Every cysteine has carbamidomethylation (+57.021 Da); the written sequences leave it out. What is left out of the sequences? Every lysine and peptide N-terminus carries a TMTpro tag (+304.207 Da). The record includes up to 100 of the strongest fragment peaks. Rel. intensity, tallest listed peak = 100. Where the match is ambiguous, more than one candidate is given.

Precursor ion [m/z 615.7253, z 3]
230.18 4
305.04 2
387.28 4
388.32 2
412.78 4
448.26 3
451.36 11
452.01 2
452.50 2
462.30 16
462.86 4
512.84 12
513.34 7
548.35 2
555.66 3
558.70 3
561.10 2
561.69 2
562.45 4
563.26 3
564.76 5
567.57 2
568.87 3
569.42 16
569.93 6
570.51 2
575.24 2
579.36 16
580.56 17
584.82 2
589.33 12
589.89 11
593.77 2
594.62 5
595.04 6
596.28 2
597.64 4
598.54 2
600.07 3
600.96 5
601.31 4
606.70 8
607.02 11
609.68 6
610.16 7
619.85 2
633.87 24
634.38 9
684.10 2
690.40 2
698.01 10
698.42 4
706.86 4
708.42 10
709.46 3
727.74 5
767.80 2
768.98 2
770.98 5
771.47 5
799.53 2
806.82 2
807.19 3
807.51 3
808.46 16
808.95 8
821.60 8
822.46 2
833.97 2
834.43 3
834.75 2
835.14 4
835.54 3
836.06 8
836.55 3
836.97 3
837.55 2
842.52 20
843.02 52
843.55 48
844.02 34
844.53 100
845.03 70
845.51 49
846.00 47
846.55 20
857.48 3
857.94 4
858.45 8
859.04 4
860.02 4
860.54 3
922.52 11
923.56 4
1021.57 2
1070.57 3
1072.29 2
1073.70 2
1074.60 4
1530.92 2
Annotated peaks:
- y1 +K, 451.36
- y2 +Q, 579.36
- y3 +E, 708.42
- y4 +L, 821.60
- y5 +T, 922.52
- y6 +V, 1021.57
- b2^2 +SK, 412.78
- b4^2 +VT, 512.84
- b5^2 +L, 569.42
- b6^2 +E, 633.87
- b7^2 +Q, 698.01
- b2-NH3, 807.51
- y3+i, 709.46
- y4+i, 822.46
Matches:
* SKVTLEQK 90%
Modified residues: only the fixed ones; Elemental formula: C64[13C]21H148N14[15N]6O23; Monoisotopic mass: 1844.1553 Da; Mass error: -0.7 ppm; Explained intensity: 14%; Backbone bonds with an ion: 6 of 7; Precursor neutral mass: 1844.154 Da; Stretches of unproven order: S1-K2

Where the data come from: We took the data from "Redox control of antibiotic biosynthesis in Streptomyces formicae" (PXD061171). Organism(s): Streptomyces formicae. Digested with trypsin. Precursors were fragmented using CID; instrument: Orbitrap Eclipse. Fragment m/z values are accurate only to about 0.5.